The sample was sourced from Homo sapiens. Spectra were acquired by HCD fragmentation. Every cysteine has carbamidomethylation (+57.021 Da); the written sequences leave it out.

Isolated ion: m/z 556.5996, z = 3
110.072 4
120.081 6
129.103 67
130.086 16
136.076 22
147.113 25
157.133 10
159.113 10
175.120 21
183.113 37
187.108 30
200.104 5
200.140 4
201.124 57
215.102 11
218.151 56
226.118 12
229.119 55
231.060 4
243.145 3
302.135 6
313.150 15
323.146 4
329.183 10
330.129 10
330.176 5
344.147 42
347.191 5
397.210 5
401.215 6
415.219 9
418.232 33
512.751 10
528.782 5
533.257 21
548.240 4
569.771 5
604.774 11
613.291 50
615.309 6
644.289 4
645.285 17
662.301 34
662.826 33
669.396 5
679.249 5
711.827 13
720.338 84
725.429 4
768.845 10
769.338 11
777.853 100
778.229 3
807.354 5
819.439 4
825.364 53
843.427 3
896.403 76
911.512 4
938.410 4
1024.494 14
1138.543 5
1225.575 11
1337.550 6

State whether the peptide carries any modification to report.
Nope.

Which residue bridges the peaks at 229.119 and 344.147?
The gap comes to 115.028. The residue that fits is aspartate (D), residue mass 115.027.

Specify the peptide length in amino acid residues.
It has 15 residues.

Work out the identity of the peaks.
129.103: y1-H2O, 130.086: y1-NH3, 136.076: imm(Y), 147.113: y1, 159.113: int(VS-CO), 187.108: int(VS), 200.140: y2-H2O, 201.124: a2, 215.102: int(DV), 218.151: y2, 229.119: b2, 231.060: int(DD), 243.145: int(NK), 302.135: int(DVS), 329.183: y3-H2O, 330.129: int(DDV), 330.176: int(SNK), 344.147: b3, 347.191: y3, 401.215: int(SNKA), 418.232: y4, 512.751: y9(2+), 533.257: y5, 569.771: y10(2+), 604.774: y11-NH3(2+), 613.291: y11(2+), 644.289: b6, 662.301: y6, 662.826: y12(2+), 711.827: y13-NH3(2+), 720.338: y13(2+), 768.845: y14-H2O(2+), 769.338: y14-NH3(2+), 777.853: y14(2+), 807.354: y7-H2O, 825.364: y7, 843.427: b8, 896.403: y8, 1024.494: y9, 1138.543: y10, 1225.575: y11

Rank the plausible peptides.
{"LDDVSNKAYEDAEAK": "99%"}

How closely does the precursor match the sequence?
Error in ppm: +5.0 (calculated m/z 556.5968).

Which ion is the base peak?
What appears at m/z 777.853 is y14(2+), namely the last 14 residues (DDVSNKAYEDAEAK), charge 2+.

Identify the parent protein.
cGMP-dependent protein kinase 1 (PRKG1, Q13976), residues 328 to 342.